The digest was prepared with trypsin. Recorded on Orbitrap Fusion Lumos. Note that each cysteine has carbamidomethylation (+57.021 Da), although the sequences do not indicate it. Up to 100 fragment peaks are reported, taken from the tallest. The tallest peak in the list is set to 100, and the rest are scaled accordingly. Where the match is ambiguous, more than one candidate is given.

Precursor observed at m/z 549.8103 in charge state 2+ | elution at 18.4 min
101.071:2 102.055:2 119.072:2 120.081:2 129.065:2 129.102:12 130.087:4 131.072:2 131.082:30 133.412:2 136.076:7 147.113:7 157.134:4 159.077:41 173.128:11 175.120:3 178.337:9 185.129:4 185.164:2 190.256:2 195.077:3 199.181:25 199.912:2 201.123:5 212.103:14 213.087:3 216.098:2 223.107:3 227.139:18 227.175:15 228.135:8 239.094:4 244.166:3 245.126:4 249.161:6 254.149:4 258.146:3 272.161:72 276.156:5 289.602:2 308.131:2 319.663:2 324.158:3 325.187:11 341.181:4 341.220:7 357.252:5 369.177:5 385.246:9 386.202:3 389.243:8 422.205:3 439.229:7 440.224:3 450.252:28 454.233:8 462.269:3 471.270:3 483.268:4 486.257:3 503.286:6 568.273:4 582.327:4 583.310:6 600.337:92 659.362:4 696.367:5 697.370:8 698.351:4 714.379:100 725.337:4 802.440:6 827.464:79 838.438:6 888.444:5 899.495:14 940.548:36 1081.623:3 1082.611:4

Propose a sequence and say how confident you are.
SALLNPNLEK
Posterior probability: 99%

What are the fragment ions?
| m/z | ion |
|---|---|
| 102.055 | imm(E) |
| 129.102 | y1-H2O |
| 130.087 | y1-NH3 |
| 131.082 | a2 |
| 147.113 | y1 |
| 157.134 | internal AL-CO |
| 159.077 | b2 |
| 185.129 | internal AL |
| 199.181 | internal LL-CO |
| 212.103 | internal NP |
| 227.175 | internal LL |
| 228.135 | internal LN |
| 244.166 | a3 |
| 254.149 | b3-H2O |
| 258.146 | y2-H2O |
| 272.161 | b3 |
| 276.156 | y2 |
| 325.187 | internal LNP |
| 341.220 | internal LLN |
| 357.252 | a4 |
| 385.246 | b4 |
| 389.243 | y3 |
| 439.229 | internal LNPN |
| 454.233 | internal PNLE |
| 462.269 | y8-NH3^2 |
| 486.257 | y4-NH3 |
| 503.286 | y4 |
| 582.327 | y5-H2O |
| 583.310 | y5-NH3 |
| 600.337 | y5 |
| 696.367 | y6-H2O |
| 714.379 | y6 |
| 827.464 | y7 |
| 940.548 | y8 |

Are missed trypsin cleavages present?
None were missed.

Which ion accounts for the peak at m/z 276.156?
The signal at m/z 276.156 corresponds to y2, namely the last 2 residues (EK), charge 1+.

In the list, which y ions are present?
y1, y2, y3, y4, y5, y6, y7 and y8.

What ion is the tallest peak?
m/z 714.379 is y6: the last 6 residues (NPNLEK), charge 1+.